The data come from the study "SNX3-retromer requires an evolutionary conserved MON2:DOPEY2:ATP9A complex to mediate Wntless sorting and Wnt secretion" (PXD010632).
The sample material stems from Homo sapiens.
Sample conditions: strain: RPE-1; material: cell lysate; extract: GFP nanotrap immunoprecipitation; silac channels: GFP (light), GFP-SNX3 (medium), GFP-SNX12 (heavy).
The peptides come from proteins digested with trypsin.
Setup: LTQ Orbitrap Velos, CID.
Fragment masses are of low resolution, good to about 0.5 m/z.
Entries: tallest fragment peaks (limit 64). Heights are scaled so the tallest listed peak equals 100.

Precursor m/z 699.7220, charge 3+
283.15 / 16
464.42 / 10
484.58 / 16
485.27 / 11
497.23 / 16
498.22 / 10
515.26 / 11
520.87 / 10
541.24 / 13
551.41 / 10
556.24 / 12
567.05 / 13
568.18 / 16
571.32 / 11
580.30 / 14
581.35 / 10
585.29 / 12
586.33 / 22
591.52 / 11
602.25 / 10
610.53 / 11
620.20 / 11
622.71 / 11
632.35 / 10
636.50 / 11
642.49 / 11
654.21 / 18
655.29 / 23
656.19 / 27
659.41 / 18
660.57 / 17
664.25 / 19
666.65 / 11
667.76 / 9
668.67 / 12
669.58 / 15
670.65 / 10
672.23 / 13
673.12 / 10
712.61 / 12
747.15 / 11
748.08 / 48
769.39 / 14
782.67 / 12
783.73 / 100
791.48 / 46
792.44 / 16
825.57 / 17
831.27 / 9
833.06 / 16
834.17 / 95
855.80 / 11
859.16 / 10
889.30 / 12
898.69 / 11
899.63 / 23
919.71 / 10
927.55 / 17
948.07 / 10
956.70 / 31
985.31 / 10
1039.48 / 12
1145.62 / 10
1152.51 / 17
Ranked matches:
1) QGNMTAALQAALK[+8.0142]NPPINTK[+8.0142] (prob. 0.99)
Modifications: a heavy SILAC label on K13 and a heavy SILAC label on K20
Share of listed intensity explained: 44%
Backbone bonds with an ion: 10 of 19
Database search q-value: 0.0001
Source protein: Actin-related protein 2/3 complex subunit 5 (ARPC5, O15511)
Organism: Homo sapiens
Stretches of unproven order: L8-L12, N14-P15, P16-K20
Fragment assignments: 580.30 = y5, 791.48 = y7, 927.55 = y8, 464.42 = y8(2+), 712.61 = y13(2+), 748.08 = y14(2+), 783.73 = y15(2+), 834.17 = y16(2+), 899.63 = y17(2+), 956.70 = y18(2+), 985.31 = y19(2+), 659.41 = y6-H2O, 769.39 = b8-H2O, 656.19 = y12(2+) or b7-H2O, 792.44 = y7 isotope